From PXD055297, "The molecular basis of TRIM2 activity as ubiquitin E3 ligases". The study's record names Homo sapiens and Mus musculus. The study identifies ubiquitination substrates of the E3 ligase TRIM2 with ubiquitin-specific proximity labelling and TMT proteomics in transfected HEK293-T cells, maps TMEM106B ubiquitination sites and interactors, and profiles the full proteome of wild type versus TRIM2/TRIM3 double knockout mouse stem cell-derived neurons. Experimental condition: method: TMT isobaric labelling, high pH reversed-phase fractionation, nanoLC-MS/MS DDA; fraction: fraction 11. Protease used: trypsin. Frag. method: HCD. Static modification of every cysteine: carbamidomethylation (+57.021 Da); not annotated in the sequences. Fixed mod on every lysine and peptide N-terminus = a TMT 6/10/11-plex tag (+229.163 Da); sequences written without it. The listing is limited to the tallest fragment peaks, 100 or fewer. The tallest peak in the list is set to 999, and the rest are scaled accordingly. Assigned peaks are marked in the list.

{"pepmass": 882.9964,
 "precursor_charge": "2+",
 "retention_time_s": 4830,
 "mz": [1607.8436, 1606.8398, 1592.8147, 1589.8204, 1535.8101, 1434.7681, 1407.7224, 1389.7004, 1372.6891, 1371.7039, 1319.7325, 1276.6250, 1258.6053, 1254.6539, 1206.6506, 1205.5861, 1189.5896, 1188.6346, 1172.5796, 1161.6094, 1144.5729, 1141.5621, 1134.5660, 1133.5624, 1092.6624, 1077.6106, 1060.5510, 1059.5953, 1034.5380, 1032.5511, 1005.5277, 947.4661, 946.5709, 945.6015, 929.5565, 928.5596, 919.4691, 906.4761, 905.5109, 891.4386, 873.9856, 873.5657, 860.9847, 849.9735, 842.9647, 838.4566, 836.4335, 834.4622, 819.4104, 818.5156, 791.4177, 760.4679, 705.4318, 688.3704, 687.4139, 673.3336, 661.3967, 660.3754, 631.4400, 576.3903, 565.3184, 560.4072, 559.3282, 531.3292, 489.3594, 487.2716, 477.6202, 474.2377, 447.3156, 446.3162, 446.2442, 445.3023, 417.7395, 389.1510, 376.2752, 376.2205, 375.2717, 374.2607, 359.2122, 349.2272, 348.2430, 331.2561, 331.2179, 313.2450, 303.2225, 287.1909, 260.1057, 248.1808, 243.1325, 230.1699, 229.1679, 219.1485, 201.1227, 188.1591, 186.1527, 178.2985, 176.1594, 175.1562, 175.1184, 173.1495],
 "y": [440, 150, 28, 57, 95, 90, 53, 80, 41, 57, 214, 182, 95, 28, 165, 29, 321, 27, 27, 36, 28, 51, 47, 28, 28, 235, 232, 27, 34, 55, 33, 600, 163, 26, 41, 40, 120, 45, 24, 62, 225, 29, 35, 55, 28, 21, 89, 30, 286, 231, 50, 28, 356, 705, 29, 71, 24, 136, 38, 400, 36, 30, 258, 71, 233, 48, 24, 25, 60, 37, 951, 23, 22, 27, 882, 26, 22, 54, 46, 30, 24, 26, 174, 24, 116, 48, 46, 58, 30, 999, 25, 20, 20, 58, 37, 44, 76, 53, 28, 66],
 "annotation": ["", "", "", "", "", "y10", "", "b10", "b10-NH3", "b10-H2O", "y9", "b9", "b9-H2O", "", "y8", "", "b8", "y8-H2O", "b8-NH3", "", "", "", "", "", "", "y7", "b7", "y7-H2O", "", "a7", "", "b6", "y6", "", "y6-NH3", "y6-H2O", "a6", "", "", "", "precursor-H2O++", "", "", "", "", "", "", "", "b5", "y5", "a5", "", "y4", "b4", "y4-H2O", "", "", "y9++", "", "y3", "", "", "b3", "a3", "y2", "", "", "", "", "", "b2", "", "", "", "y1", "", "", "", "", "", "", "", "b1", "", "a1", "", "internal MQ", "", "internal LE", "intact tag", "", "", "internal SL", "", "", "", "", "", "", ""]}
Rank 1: TDLEMQIESLK (very strong)
Mods: only the fixed ones; Elemental formula: C71[13C]8H135N15[15N]2O25S; Theoretical neutral mass: 1763.9745 Da; Error: +2.1 ppm; Share of listed intensity explained: 76%; Measured neutral mass: 1763.978 Da; Residues the ladder does not order: none